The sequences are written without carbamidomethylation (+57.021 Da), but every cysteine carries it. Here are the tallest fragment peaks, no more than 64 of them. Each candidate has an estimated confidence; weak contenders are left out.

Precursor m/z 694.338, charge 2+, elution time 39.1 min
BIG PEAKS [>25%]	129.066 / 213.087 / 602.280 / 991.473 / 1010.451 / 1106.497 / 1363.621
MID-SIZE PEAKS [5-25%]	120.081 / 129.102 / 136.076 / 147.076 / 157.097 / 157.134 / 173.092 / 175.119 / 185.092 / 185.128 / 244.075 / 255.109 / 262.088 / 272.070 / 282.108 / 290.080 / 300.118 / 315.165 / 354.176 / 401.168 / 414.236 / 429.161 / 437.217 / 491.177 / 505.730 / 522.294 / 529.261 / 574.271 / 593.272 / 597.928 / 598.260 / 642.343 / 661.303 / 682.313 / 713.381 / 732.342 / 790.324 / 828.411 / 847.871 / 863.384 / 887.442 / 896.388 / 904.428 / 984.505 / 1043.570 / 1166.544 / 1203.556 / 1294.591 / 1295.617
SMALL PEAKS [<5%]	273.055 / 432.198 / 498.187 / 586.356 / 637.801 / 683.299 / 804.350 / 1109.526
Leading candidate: LAPDYDALDVAN[Ammonia-loss]K
Est. probability: 75%
Neutral mass: 1386.661 Da
Fragment matches: y1-H2O = 129.102, imm(Y) = 136.076, a2 = 157.134, b2 = 185.128, y3 = 315.165, y4 = 414.236, internal PDYD = 491.177, y5 = 529.261, y11-H2O^2 = 593.272, y11^2 = 602.280, y12^2 = 637.801, y6 = 642.343, y7 = 713.381, y8 = 828.411, y9 = 991.473, y10 = 1106.497, y11 = 1203.556

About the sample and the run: Sample organism: Homo sapiens. Conditions of this sample: material: cell lysate affinity pull-down. Protease for the digest: trypsin. Peptides were fragmented with HCD and the spectra were recorded on Q Exactive Plus.